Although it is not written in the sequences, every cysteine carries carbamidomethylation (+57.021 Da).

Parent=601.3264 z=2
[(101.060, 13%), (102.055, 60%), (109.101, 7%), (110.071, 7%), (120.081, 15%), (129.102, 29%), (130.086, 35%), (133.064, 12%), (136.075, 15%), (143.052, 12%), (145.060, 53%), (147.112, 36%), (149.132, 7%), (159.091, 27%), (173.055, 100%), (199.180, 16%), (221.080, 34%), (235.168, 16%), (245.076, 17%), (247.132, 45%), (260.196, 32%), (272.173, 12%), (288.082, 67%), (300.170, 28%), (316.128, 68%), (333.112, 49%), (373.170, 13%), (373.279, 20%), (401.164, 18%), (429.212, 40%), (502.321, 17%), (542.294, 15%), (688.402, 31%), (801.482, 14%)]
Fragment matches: 147.11 -> y1, 260.20 -> y2, 373.28 -> y3, 502.32 -> y4, 688.40 -> y5, 801.48 -> y6, 173.06 -> b1, 288.08 -> b2, 401.16 -> b3, 129.10 -> y1-H2O, 130.09 -> y1-NH3, 145.06 -> a1, 373.17 -> a3, 272.17 -> internal IW-CO, 300.17 -> internal IW, 316.13 -> internal WE, 429.21 -> internal IWE, 542.29 -> internal LIWE, 102.06 -> immonium E, 159.09 -> immonium W
Candidate: [+43.0058]-EDLIWEILK - 90%
PTMs: carbamylation on the N-terminus
Intensity explained: 73%
Bonds covered: 8 of 8
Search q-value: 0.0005

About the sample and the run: The sample was taken from Rattus norvegicus. Recorded for this sample: method: nanoLC-MS/MS, data-dependent acquisition, label-free. Protease: trypsin.